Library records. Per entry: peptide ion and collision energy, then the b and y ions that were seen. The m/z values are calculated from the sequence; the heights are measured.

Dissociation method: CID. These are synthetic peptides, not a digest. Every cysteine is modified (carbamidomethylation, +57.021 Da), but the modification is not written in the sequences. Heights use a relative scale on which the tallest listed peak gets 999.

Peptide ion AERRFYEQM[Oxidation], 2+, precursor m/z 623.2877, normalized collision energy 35
{294.11, 40} [y2]
{357.19, 20} [b3]
{412.21, 20} [b6 2+]
{476.74, 380} [b7 2+]
{513.29, 40} [b4]
{523.25, 999} [y7 2+]
{540.76, 350} [b8 2+]
{586.22, 50} [y4]
{587.77, 40} [y8 2+]
{660.36, 10} [b5]
{733.29, 40} [y5]
{823.42, 10} [b6]
{889.39, 20} [y6]
{952.46, 50} [b7]
{1080.52, 30} [b8]

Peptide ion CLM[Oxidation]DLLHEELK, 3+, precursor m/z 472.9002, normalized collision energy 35
{147.11, 60} [y1]
{259.64, 20} [y4 2+]
{260.20, 490} [y2]
{274.12, 140} [b2]
{328.17, 270} [y5 2+]
{384.72, 130} [y6 2+]
{389.24, 40} [y3]
{421.16, 70} [b3]
{441.26, 380} [y7 2+]
{450.21, 130} [b7 2+]
{498.77, 360} [y8 2+]
{514.73, 110} [b8 2+]
{518.28, 210} [y4]
{536.18, 150} [b4]
{572.29, 999} [y9 2+]
{579.25, 769} [b9 2+]
{628.83, 230} [y10 2+]
{635.79, 100} [b10 2+]
{649.27, 110} [b5]
{655.34, 250} [y5]
{762.35, 40} [b6]
{768.43, 80} [y6]
{881.51, 20} [y7]
{1157.50, 20} [b9]

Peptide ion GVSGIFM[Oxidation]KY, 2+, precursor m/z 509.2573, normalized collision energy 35
{157.10, 70} [b2]
{182.08, 120} [y1]
{244.13, 70} [b3]
{301.15, 40} [b4]
{310.18, 220} [y2]
{359.19, 20} [y5 2+]
{387.70, 30} [y6 2+]
{414.23, 370} [b5]
{418.72, 70} [b8 2+]
{431.21, 999} [y7 2+]
{457.21, 160} [y3]
{480.75, 20} [y8 2+]
{561.30, 90} [b6]
{604.28, 739} [y4]
{708.34, 150} [b7]
{717.36, 90} [y5]
{774.39, 220} [y6]
{836.43, 270} [b8]
{861.42, 599} [y7]

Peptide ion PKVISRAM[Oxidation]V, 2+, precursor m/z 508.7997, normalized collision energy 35
{226.15, 330} [b2]
{263.17, 70} [b5 2+]
{265.12, 10} [y2]
{325.22, 290} [b3]
{336.16, 20} [y3]
{341.22, 20} [b6 2+]
{376.74, 20} [b7 2+]
{438.31, 130} [b4]
{450.26, 260} [b8 2+]
{460.27, 290} [y8 2+]
{492.26, 70} [y4]
{525.34, 20} [b5]
{579.29, 230} [y5]
{681.44, 40} [b6]
{692.38, 569} [y6]
{752.48, 40} [b7]
{791.44, 999} [y7]
{919.54, 20} [y8]

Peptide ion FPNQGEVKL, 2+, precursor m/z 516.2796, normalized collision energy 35
{245.13, 80} [b2]
{260.20, 170} [y2]
{359.27, 340} [y3]
{394.22, 100} [y7 2+]
{442.75, 999} [y8 2+]
{450.73, 270} [b8 2+]
{487.23, 90} [b4]
{488.31, 100} [y4]
{544.25, 30} [b5]
{545.33, 170} [y5]
{673.39, 410} [y6]
{772.36, 490} [b7]
{787.43, 240} [y7]
{884.48, 130} [y8]
{900.46, 130} [b8]

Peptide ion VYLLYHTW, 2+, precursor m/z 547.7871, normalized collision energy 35
{205.10, 40} [y1]
{263.14, 500} [b2]
{306.14, 60} [y2]
{376.22, 370} [b3]
{416.72, 40} [y6 2+]
{443.20, 90} [y3]
{445.74, 10} [b7 2+]
{489.31, 220} [b4]
{498.25, 40} [y7 2+]
{606.27, 480} [y4]
{652.37, 50} [b5]
{719.35, 470} [y5]
{789.43, 60} [b6]
{832.44, 999} [y6]
{890.48, 70} [b7]
{995.50, 40} [y7]

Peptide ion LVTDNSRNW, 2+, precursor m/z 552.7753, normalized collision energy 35
{205.10, 40} [y1]
{213.16, 250} [b2]
{314.21, 60} [b3]
{319.14, 60} [y2]
{429.23, 70} [b4]
{446.70, 370} [y7 2+]
{450.73, 40} [b8 2+]
{475.24, 50} [y3]
{496.23, 40} [y8 2+]
{543.28, 699} [b5]
{562.27, 80} [y4]
{630.31, 20} [b6]
{676.32, 150} [y5]
{786.41, 100} [b7]
{791.34, 150} [y6]
{892.39, 999} [y7]
{900.45, 130} [b8]

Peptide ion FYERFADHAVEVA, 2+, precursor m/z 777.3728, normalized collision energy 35
{533.74, 60} [b8 2+]
{569.26, 240} [b9 2+]
{618.79, 160} [b10 2+]
{625.33, 30} [y6]
{683.31, 999} [b11 2+]
{732.85, 679} [b12 2+]
{740.36, 10} [y7]
{814.39, 20} [b6]
{929.42, 80} [b7]
{1066.47, 40} [b8]
{1137.51, 40} [b9]
{1236.58, 40} [b10]

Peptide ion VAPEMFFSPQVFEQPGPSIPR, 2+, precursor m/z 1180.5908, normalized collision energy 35
{528.25, 20} [b5]
{569.34, 80} [y5]
{626.36, 30} [y6]
{675.32, 80} [b6]
{677.86, 10} [y12 2+]
{723.41, 919} [y7]
{726.39, 20} [y13 2+]
{769.90, 10} [y14 2+]
{822.39, 150} [b7]
{843.44, 10} [y15 2+]
{851.47, 190} [y8]
{909.42, 150} [b8]
{980.52, 170} [y9]
{982.49, 60} [y17 2+]
{1006.47, 10} [b9]
{1047.01, 10} [y18 2+]
{1095.54, 999} [y19 2+]
{1127.58, 370} [y10]
{1131.06, 40} [y20 2+]
{1134.53, 70} [b10]
{1226.65, 80} [y11]
{1233.60, 200} [b11]
{1354.71, 50} [y12]
{1380.67, 100} [b12]
{1451.76, 809} [y13]
{1509.71, 110} [b13]
{1538.80, 440} [y14]
{1637.77, 340} [b14]
{1685.86, 140} [y15]
{1734.82, 20} [b15]
{1791.84, 40} [b16]
{1832.93, 50} [y16]